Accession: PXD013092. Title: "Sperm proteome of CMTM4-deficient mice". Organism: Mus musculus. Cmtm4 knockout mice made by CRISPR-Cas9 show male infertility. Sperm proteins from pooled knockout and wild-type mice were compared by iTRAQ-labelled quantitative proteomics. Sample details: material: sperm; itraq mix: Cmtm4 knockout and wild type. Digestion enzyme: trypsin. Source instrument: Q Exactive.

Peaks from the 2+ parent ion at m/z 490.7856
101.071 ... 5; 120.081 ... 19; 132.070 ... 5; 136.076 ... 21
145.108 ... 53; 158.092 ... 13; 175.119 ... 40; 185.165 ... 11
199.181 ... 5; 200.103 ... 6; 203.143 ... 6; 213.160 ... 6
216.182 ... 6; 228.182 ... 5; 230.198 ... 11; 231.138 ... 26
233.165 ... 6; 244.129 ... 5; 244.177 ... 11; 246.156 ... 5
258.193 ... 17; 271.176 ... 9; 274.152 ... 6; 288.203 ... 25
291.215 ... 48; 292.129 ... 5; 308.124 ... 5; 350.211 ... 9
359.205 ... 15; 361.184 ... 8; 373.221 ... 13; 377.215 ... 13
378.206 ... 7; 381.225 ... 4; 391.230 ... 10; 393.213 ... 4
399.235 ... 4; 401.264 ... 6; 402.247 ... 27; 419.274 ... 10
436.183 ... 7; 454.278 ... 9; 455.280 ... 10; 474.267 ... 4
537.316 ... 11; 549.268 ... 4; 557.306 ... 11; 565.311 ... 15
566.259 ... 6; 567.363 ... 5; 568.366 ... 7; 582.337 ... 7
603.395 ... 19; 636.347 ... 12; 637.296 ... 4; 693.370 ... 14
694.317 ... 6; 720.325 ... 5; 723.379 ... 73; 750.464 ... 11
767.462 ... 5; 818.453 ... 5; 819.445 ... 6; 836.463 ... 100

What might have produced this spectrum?
(itraq4)-LSGYQLR, probability 98%

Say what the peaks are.
723.379 (y6), 145.108 (whole tag), 175.119 (y1), 402.247 (b3), 288.203 (y2), 136.076 (Y immonium), 258.193 (b1), 565.311 (b4), 693.370 (b5), 158.092 (y1-17), 636.347 (y5), 230.198 (a1), 537.316 (a4), 271.176 (y2-17), 436.183 (int. SGYQ), 101.071 (Q immonium), 308.124 (int. SGY), 399.235 (y3-17)

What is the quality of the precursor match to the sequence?
Compared with the calculated m/z (490.7859), the error amounts to -0.6 ppm.

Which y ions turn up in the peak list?
y1, y2, y5 and y6.

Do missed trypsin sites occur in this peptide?
None present.